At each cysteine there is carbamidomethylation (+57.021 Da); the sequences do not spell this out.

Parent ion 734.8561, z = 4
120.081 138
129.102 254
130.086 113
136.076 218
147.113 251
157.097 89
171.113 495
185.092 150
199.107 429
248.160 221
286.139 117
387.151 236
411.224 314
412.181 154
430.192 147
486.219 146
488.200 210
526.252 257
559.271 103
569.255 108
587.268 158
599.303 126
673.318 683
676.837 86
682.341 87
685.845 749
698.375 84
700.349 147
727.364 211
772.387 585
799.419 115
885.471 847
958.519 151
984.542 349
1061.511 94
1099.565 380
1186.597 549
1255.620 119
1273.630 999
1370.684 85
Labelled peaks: 120.081: immonium F; 129.102: y1-H2O; 130.086: y1-NH3; 147.113: y1; 412.181: b4-H2O; 430.192: b4; 569.255: b14(3+); 958.519: y8
Likeliest peptide: EKGDPHLCHFLEQNCLDQQVDILK
Certainty: low
Could also be: none in contention

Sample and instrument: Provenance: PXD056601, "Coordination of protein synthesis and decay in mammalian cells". Sample source (organism): Mus musculus. Protein cleavage by trypsin. Fragment spectra were generated by HCD and measured on Orbitrap Exploris 480.